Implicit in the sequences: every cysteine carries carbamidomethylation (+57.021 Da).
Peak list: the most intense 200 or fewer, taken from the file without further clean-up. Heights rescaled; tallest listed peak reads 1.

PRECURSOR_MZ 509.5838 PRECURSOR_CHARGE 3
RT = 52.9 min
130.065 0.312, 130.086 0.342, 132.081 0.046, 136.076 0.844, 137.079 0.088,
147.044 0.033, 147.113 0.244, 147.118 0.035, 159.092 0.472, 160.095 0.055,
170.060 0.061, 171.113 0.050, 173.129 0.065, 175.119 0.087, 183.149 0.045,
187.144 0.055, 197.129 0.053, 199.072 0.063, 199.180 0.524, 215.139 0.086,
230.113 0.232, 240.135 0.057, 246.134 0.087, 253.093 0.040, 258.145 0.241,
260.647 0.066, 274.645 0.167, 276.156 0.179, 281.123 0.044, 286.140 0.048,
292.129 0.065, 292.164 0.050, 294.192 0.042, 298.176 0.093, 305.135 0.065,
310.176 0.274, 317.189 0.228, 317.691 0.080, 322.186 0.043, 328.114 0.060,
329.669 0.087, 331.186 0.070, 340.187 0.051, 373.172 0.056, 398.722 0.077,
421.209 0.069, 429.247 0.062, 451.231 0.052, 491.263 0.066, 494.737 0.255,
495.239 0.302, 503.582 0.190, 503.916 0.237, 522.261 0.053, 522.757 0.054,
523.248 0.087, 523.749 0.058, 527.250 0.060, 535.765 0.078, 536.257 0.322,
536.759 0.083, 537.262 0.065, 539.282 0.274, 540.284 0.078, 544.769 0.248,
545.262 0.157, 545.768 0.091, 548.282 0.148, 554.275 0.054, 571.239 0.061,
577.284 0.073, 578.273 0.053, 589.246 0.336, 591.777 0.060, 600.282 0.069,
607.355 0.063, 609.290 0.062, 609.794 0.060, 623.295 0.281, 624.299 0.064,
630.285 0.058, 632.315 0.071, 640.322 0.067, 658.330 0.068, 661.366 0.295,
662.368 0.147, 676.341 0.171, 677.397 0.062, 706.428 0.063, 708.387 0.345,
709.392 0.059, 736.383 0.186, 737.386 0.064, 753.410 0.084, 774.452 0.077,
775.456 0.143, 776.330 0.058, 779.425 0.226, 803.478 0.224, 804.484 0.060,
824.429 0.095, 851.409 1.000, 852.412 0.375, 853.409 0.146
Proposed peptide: LLGSIDIDHTQYK with an aluminium ion in place of three protons (+23.958 Da) (unlocalised), very likely, 90%
Peaks accounted for:
130.086	y1-NH3
136.076	imm. Y
137.079	imm. Y isotope
147.113	y1
171.113	internal-LG
199.180	a2
230.113	internal-TQ
240.135	internal-LGS-H2O
253.093	internal-DH
258.145	internal-LGS
292.129	internal-QY
292.164	y2-H2O
310.176	y2
329.669	y5-H2O²⁺
421.209	y3-NH3
494.737	b9²⁺
495.239	b9²⁺ isotope
503.582	precursor-H2O³⁺
503.916	precursor-H2O³⁺ isotope
522.261	y4-NH3
536.257	b10-H2O²⁺
536.759	b10-H2O²⁺ isotope
537.262	b10-H2O²⁺ 2nd isotope
539.282	y4
540.284	y4 isotope
545.262	b10²⁺
545.768	b10²⁺ isotope
600.282	b11-H2O²⁺
609.290	b11²⁺
609.794	b11²⁺ isotope
623.295	b6
624.299	b6 isotope
658.330	y5-H2O
676.341	y5
708.387	a7
709.392	a7 isotope
736.383	b7
737.386	b7 isotope
851.409	b8
852.412	b8 isotope
853.409	b8 2nd isotope

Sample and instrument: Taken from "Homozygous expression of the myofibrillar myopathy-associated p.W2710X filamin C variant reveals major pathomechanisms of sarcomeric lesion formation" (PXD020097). Sample from Mus musculus. Recorded for this sample: material: soleus muscle fiber sarcoplasm, laser-microdissected; extract: tryptic digest. For digestion, trypsin was used. The spectra were recorded on Q Exactive.